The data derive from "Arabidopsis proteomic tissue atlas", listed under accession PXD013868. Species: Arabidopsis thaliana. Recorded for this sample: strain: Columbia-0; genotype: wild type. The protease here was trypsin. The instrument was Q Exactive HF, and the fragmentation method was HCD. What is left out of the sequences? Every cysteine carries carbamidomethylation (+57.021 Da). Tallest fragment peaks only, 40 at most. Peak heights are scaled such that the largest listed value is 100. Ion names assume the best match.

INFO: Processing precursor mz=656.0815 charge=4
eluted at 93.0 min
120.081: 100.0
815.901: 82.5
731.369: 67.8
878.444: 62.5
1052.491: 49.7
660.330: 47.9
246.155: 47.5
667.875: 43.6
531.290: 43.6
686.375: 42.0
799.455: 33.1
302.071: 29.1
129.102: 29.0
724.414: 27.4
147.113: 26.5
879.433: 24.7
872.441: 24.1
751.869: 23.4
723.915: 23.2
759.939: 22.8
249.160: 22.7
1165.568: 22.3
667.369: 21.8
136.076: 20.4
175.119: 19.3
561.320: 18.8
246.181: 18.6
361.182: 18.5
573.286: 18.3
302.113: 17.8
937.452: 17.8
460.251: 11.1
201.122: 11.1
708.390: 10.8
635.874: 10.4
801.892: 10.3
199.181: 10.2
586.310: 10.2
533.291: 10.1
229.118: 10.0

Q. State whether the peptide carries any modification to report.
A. No modifications to list.

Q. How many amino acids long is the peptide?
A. The peptide is 23 residues long.

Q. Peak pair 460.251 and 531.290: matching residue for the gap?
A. Observed 71.039, residue mass 71.037, matched to alanine (A).

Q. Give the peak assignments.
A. immonium F at 120.081, y1+ at 175.119, a2+ at 201.122, b2+ at 229.118, y2+ at 246.155, y3+ at 361.182, y4+ at 460.251, y5+ at 531.290, y6+ at 660.330, y7+ at 731.369, b13++ at 751.869, b14++ at 815.901, b15++ at 872.441, y8+ at 878.444

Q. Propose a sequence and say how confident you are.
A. DIHEAVQNLRDPNQLFAEAVDAR
ID confidence: 99%
Lower-ranked matches: -
Looks chimeric with: EKSDIIILDDNFESVVK (3+), giving y1+ at 147.113, y2+ at 246.181, y5+ at 561.320, b5+ at 573.286, b6+ at 686.375, y6+ at 708.390, b7+ at 799.455, y9+ at 1052.491, y10+ at 1165.568